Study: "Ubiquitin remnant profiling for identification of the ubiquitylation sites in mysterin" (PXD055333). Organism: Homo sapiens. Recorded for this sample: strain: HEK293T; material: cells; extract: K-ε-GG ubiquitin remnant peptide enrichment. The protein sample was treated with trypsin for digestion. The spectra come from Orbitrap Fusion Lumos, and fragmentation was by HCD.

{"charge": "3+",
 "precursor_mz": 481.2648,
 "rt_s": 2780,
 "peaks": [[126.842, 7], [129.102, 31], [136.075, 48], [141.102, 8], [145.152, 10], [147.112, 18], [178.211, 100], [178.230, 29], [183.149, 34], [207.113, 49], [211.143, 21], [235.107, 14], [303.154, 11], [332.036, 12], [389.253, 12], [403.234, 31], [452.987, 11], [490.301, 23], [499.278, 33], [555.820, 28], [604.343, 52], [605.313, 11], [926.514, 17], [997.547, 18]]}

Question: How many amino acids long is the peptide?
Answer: A total of 12 residues.

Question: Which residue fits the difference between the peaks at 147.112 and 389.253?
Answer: The residue matching the gap of 242.141 is lysine (K) with a diglycine remnant of ubiquitin, residue mass 242.138.

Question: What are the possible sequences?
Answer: AYPLADAHLTK[GG]K 0.99

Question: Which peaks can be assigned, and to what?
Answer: y1 (147.112), y2 (389.253), y3 (490.301), y7 (926.514), y8 (997.547), y8^2 (499.278), y9^2 (555.820), y10^2 (604.343), y10^3 (403.234), b2 (235.107), y1-18 (129.102), a2 (207.113), internal-PL-28 (183.149), internal-PL (211.143), imm(Y) (136.075)